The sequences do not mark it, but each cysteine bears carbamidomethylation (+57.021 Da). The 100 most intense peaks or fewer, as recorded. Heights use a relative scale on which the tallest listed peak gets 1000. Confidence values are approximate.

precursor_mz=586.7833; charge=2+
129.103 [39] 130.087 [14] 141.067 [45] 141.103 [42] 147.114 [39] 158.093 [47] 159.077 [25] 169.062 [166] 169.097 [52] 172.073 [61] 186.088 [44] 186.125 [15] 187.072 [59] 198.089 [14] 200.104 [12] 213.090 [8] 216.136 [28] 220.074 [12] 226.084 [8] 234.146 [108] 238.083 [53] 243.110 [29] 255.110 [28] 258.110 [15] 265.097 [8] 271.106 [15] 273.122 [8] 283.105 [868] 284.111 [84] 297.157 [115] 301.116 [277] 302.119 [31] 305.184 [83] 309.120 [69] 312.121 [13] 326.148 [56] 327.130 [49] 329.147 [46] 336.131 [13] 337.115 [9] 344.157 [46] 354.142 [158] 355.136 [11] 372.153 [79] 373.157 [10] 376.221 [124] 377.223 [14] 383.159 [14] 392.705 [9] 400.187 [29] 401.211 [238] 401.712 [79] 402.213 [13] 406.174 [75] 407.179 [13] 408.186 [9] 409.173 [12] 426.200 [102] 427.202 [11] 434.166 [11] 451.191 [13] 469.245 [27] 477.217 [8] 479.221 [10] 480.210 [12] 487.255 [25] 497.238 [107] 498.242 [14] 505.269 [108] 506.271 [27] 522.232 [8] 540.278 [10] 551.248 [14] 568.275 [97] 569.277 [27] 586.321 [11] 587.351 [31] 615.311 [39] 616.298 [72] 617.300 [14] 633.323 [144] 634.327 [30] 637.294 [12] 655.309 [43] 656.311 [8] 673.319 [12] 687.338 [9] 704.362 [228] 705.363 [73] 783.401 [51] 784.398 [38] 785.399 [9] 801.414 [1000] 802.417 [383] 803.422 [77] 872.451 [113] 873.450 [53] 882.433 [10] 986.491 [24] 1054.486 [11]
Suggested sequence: EGNAPAQEAASK (confident)
Mods: none
Monoisotopic mass: 1171.5469 Da
Mass error: +4.4 ppm
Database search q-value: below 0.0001
Neutral mass: 1171.552 Da
Stretches of unproven order: E1-G2
Identified fragments: 129.10 (y1-18) | 130.09 (y1-17) | 141.10 (internal AP-28) | 147.11 (y1) | 158.09 (internal NA-28) | 159.08 (a2) | 169.06 (b2-18) | 169.10 (internal AP) | 172.07 (internal GN) | 186.09 (internal NA) | 187.07 (b2) | 200.10 (internal AQ) | 216.14 (y2-18) | 234.15 (y2) | 243.11 (internal GNA) | 258.11 (internal QE) | 273.12 (a3) | 283.11 (b3-18) | 284.11 (b3-18 13C) | 297.16 (internal PAQ) | 301.12 (b3) | 302.12 (b3 13C) | 305.18 (y3) | 329.15 (internal AQE) | 344.16 (a4) | 354.14 (b4-18) | 372.15 (b4) | 373.16 (b4 13C) | 376.22 (y4) | 377.22 (y4 13C) | 400.19 (internal AQEA) | 401.21 (y8(2+)) | 401.71 (y8(2+) 13C) | 402.21 (y8(2+) 13C2) | 426.20 (internal PAQE) | 427.20 (internal PAQE 13C) | 451.19 (b5-18) | 487.26 (y5-18) | 497.24 (internal PAQEA) | 498.24 (internal PAQEA 13C) | 505.27 (y5) | 506.27 (y5 13C) | 522.23 (b6-18) | 568.28 (internal PAQEAA) | 569.28 (internal PAQEAA 13C) | 615.31 (y6-18) | 616.30 (y6-17) | 617.30 (y6-17 13C) | 633.32 (y6) | 634.33 (y6 13C) | 687.34 (y7-17) | 704.36 (y7) | 705.36 (y7 13C) | 783.40 (y8-18) | 784.40 (y8-18 13C) | 785.40 (y8-18 13C2) | 801.41 (y8) | 802.42 (y8 13C) | 803.42 (y8 13C2) | 872.45 (y9) | 873.45 (y9 13C) | 986.49 (y10)

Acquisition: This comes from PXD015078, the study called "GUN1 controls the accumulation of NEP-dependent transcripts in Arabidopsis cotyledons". The biological source of the sample is Arabidopsis thaliana. The sample: strain: Col-0; genotype: wild type; material: seedlings (cotyledons); treatment: lincomycin; time: 6 days after sowing; extract: soluble protein fraction. The proteins had been digested by trypsin. Mass spectrometer: Q Exactive.